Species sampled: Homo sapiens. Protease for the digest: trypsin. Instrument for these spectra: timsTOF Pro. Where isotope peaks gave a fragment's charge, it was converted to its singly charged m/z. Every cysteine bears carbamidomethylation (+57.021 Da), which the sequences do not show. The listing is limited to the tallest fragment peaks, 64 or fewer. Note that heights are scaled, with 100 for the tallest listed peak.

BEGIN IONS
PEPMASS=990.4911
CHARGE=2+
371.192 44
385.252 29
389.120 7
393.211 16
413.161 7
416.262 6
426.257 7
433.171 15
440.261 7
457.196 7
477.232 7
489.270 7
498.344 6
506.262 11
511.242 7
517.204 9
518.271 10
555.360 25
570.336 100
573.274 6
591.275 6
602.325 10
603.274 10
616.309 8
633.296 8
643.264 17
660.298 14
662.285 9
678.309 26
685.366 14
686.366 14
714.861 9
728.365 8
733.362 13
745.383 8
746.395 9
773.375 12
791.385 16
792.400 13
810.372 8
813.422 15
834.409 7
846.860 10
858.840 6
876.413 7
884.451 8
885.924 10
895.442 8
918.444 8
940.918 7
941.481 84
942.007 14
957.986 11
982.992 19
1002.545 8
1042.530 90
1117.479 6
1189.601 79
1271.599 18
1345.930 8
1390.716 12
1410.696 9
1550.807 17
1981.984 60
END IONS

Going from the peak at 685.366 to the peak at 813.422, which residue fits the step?
Observed difference: 128.056. Matching residue: glutamine (Q). Residue mass: 128.059.

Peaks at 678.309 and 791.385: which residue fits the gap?
It works out to 113.076, which fits leucine or isoleucine (L/I) (residue mass 113.084).

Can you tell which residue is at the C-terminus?
Arginine [R].

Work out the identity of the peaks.
y3 at 416.262 | y5 at 570.336 | y6 at 685.366 | y7 at 813.422 | y8 at 884.451 | y9 at 941.481 | y10 at 1042.530 | y11 at 1189.601 | b3 at 371.192 | b5 at 591.275 | b6 at 678.309 | b7 at 791.385 | y13-H2O²⁺ at 686.366 | y14-H2O²⁺ at 714.861 | b5-H2O at 573.274 | b6-H2O at 660.298 | b7-H2O at 773.375

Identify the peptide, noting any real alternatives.
#1 LQEYGSIFTGAQDPGLQR	99%

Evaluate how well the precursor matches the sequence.
Calc. m/z 990.4947, error -3.6 ppm.

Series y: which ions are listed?
y3, y5, y6, y7, y8, y9, y10 and y11.

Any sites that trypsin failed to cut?
No.